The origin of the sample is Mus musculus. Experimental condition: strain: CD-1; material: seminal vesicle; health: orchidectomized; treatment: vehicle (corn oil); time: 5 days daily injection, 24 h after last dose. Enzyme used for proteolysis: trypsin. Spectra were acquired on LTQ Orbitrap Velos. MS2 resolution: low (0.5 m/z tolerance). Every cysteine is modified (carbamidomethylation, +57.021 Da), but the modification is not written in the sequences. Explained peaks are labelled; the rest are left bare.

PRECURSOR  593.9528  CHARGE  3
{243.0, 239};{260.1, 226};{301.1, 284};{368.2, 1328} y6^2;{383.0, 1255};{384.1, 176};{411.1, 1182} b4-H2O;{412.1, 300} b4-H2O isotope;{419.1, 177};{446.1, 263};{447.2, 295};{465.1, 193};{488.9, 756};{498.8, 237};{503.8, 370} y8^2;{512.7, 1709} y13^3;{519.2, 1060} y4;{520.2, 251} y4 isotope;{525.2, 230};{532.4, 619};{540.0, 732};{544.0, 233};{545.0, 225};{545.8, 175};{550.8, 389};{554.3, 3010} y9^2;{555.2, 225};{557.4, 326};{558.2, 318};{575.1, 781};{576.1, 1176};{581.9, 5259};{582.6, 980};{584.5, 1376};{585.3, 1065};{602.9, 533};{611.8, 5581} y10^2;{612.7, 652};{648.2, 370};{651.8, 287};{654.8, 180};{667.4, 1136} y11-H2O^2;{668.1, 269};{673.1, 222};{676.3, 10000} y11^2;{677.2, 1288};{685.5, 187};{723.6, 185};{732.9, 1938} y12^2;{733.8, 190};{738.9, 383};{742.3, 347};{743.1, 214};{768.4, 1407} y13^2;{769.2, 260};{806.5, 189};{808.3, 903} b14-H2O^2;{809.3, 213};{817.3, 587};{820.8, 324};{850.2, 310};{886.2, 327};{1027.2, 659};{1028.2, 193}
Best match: EDALEDTRDSEMKLK (99%)
Modified residues: none
Formula: C72H122N20O30S
Error: +0.5 ppm
Bond coverage: 8 of 14
Protein: Clusterin (Clu, Q06890)
Residues: 81-95
Neutral mass: 1778.837 Da